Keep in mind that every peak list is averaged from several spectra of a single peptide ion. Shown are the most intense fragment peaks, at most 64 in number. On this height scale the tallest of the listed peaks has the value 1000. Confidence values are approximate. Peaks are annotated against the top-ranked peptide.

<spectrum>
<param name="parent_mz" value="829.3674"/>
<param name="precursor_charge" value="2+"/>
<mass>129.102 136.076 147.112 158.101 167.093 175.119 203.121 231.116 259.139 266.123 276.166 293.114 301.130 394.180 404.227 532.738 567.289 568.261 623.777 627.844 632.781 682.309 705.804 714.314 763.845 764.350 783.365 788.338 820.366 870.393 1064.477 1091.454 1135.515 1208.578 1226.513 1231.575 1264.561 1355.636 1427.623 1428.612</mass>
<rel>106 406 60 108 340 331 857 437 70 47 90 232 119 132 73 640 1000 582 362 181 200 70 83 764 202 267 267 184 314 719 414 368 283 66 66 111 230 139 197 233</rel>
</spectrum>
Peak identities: y1 +R (175.12), y2 +T (276.17), y3 +Q (404.23), y4 +Y (567.29), y5 +D (682.31), y6 +T (783.37), y7 +S (870.39), y8 +H[Carbamidomethyl] (1064.48), y8++ (532.74), y9 +A (1135.52), y9++ (568.26), y10 +E (1264.56), y10++ (632.78), y11 +Y (1427.62), y11++ (714.31), y12++ +V (763.85), b2 +MV (231.12), b3 +Y (394.18), b6 +EAH[Carbamidomethyl] (788.34), b9 +STD (1091.45), y2-NH3 (259.14), y10-H2O++ (623.78), y11-NH3++ (705.80), a2 (203.12), p-H2O++ (820.37), int(AH[Carbamidomethyl]) (266.12), int(YE) (293.11), immonium Y (136.08), y12++ 13C (764.35), y11 13C (1428.61)
Top candidate: MVYEAH[Carbamidomethyl]STDYQTR (0.99)
PTMs: carbamidomethylation on H6
Molecular formula: C70H104N20O25S
Theoretical neutral mass: 1656.7202 Da
Intensity explained: 89%
Protein match: D-tagatose-1,6-bisphosphate aldolase subunit GatZ (gatZ, P0C8J8)
Order not fixed by the main ion series: none

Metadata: The specimen is from Escherichia coli. Fragmentation mode: HCD.